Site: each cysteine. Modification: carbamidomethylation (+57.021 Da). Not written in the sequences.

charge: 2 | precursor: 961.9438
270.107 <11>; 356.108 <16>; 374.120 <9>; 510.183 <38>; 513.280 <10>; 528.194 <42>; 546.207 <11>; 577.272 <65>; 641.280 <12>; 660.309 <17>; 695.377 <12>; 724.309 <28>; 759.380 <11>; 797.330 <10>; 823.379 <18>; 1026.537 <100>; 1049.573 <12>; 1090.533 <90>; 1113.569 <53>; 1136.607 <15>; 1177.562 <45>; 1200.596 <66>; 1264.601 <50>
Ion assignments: 356.108 (b3-H2O), 374.120 (b3), 513.280 (y5-CH4SO), 528.194 (b5-H2O), 546.207 (b5), 577.272 (y5), 641.280 (b6-H2O), 660.309 (y6-CH4SO), 724.309 (y6), 759.380 (y7-CH4SO), 823.379 (y7), 1026.537 (y10-CH4SO), 1090.533 (y10), 1113.569 (y11-CH4SO), 1177.562 (y11), 1200.596 (y12-CH4SO), 1264.601 (y12)
Sequence: EEDATLSSPAVVM[Oxidation]PTM[Oxidation]GR, probability 90%
Theoretical neutral mass: 1921.8761 Da | Error: -1.6 ppm | Protein's organism: Mus musculus | Stretches of unproven order: E1-D3, A4-T5, P9-V11, P14-R18

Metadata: Species: Mus musculus. Digested with trypsin. Fragmentation: HCD; instrument: Q Exactive.